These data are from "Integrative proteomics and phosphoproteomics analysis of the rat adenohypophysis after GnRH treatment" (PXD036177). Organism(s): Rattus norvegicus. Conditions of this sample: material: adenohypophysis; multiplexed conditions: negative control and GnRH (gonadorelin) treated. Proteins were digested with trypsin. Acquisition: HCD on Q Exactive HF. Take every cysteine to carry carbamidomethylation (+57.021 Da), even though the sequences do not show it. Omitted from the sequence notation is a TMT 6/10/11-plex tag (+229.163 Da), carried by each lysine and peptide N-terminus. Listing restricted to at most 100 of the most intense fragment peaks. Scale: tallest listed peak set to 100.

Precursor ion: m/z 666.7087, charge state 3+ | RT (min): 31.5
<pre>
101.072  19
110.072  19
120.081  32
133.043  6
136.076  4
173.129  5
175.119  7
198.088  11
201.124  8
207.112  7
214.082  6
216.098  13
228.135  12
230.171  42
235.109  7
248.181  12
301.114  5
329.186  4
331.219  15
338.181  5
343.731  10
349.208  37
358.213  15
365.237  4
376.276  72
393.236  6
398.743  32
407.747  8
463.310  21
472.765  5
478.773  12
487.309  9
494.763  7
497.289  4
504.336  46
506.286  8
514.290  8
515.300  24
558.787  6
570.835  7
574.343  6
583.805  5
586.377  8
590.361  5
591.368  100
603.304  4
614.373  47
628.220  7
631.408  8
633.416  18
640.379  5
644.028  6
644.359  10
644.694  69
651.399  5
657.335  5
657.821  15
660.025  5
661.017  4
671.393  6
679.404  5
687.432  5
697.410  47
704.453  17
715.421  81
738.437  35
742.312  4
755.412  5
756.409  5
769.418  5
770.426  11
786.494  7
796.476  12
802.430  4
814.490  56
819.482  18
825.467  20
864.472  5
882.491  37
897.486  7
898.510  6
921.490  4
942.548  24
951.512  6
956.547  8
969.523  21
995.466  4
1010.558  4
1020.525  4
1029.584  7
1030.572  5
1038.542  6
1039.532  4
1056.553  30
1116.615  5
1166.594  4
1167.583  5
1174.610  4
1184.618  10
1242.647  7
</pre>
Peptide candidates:
1) TPSVTVQSSGSFSQK (0.90)
Mods: only the fixed ones; Precursor mass error: +10.4 ppm; Backbone bonds with an ion: 13 of 14; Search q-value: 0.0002; Order taken from the database: P2-S3
Marked peaks:
y3 591.368
b5 715.421
y1 376.276
b6 814.490
b4 614.373
b5-H2O 697.410
y2 504.336
whole tag 230.171
y6 882.491
y4 738.437
imm F 120.081
y8 1056.553
b3 515.300
b7 942.548
y7 969.523
y5 825.467
imm Q 101.072
b1 331.219
internal QS 216.098
internal VQ 228.135
b6-H2O 796.476
internal QS-H2O 198.088
y9 1184.618
a3 487.309
a4 586.377
internal VT 201.124
a6 786.494
b8 1029.584
b11-H2O 1242.647
internal SF-CO 207.112
internal SF 235.109
y7-H2O 951.512
y8-H2O 1038.542
y3-NH3 574.343
internal VT-CO 173.129
y9-H2O++ 583.805
b9 1116.615
y6-H2O 864.472
y9-NH3 1167.583
y9-H2O 1166.594
b3-H2O 497.289
y8-NH3 1039.532
internal TVQ 329.186